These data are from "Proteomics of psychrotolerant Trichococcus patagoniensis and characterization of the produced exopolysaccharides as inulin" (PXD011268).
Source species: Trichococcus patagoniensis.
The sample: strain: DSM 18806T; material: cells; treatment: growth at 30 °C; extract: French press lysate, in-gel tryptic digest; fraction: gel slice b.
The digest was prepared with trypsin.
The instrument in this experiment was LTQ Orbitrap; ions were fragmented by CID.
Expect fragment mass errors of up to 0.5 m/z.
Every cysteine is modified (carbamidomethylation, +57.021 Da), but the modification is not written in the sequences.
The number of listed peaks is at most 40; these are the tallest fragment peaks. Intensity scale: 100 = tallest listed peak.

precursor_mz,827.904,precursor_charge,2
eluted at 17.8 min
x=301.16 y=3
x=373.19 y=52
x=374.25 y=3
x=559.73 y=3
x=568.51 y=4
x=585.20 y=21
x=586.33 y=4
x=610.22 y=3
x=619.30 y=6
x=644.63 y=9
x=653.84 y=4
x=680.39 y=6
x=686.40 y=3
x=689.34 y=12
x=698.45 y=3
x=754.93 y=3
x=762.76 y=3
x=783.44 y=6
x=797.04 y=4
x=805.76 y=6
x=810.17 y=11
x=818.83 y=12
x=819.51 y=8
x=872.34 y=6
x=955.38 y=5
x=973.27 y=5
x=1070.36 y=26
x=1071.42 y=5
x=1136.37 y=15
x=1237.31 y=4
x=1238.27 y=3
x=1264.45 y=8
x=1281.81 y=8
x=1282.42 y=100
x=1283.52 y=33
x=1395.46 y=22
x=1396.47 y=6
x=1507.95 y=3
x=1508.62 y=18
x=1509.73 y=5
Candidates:
1. RTDPDTGETYTSAIK (prob. 0.99)
Mods: none
Chemical formula: C69H111N19O28
Theoretical neutral mass: 1653.7846 Da
Intensity explained: 83%
Bond coverage: 9 of 14
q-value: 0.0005
Organism: Trichococcus patagoniensis
Interpreted peaks: b3 at 373.19, b3 iso1 at 374.25, b5 at 585.20, b5 iso1 at 586.33, b11^2 at 619.30, b6 at 686.40, b13-18^2 at 689.34, b14^2 at 754.93, y7 at 783.44, precursor-18^2 at 818.83, b8 at 872.34, b9-18 at 955.38, b9 at 973.27, y10 at 1070.36, y10 iso1 at 1071.42, b10 at 1136.37, b11 at 1237.31, b11 iso1 at 1238.27, y12-18 at 1264.45, y12 at 1282.42, y12 iso1 at 1283.52, b13 at 1395.46, b13 iso1 at 1396.47, b14 at 1508.62, b14 iso1 at 1509.73